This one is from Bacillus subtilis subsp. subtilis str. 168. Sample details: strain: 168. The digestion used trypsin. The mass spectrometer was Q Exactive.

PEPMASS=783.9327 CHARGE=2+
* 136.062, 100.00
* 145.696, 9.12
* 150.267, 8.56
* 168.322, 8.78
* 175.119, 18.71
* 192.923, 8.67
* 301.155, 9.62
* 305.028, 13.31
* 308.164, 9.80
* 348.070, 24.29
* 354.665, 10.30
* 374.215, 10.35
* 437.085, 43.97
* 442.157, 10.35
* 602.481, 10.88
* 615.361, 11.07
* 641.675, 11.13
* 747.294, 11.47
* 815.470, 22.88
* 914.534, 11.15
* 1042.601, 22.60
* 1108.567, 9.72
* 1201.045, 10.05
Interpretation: [-17.0265]-QLTAQGAVSILQAQR (90%)
Modifications: cyclisation to pyroglutamate on the N-terminus
Elemental formula: C67H115N21O22
Calculated mass: 1565.8526 Da
Intensity explained: 26%
Cleavages seen: 6 of 14
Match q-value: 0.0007
Protein match: DNA polymerase III subunit alpha (dnaE, O34623)
Residues the ladder does not order: Q1-Q5, G6-A7, S9-I10, L11-Q12, A13-Q14
Peak annotations: 175.119 (y1 +R) | 374.215 (y3 +AQ) | 615.361 (y5 +LQ) | 815.470 (y7 +SI) | 914.534 (y8 +V) | 1042.601 (y10 +GA) | 308.164 (b3-H2O)